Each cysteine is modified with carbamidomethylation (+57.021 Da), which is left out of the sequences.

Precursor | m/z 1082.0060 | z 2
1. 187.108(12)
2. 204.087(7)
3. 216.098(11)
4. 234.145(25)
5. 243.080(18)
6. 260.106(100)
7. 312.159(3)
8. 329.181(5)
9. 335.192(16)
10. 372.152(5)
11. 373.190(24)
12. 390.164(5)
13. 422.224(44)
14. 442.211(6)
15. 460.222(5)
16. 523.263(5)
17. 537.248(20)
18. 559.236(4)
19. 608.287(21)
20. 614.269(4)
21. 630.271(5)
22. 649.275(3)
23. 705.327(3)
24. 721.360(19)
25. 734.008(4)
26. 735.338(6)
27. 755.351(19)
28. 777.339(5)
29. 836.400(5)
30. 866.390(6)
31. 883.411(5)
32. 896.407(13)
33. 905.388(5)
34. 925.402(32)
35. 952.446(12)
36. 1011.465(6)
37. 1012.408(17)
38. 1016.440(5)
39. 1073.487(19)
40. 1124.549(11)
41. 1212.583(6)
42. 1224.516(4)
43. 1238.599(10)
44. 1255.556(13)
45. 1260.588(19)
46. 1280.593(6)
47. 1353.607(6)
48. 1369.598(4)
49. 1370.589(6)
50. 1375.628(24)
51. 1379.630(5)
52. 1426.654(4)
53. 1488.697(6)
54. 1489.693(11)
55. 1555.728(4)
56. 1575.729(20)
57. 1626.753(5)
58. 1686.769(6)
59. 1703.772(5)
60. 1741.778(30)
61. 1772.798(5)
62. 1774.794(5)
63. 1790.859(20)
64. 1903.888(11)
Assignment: MQLSQSLDNLQQFADSTSK + a sodium ion in place of a proton (+21.982 Da) (site open)
Confidence: good, 90%
Neutral mass: 2161.997 Da
Assigned peaks: 216.098 internal SQ | 234.145 y2 | 243.080 b2-17 | 260.106 b2 | 329.181 internal QLS | 335.192 y3 | 373.190 b3 | 422.224 y4 | 442.211 b4-18 | 460.222 b4 | 537.248 y5 | 608.287 y6 | 755.351 y7 | 866.390 y8-17 | 883.411 y8 | 925.402 b8 | 952.446 y17^2 | 1011.465 y9 | 1073.487 precursor-17^2 | 1124.549 y10 | 1238.599 y11 | 1280.593 b11 | 1375.628 y12 | 1488.697 y13 | 1555.728 b13 | 1575.729 y14 | 1626.753 b14 | 1686.769 y15-17 | 1703.772 y15 | 1741.778 b15 | 1772.798 y16-18 | 1903.888 y17

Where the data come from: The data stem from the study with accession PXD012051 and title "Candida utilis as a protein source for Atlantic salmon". Source species: Salmo salar. Sample conditions: material: blood plasma. Digestion: trypsin. These spectra were measured on Q Exactive.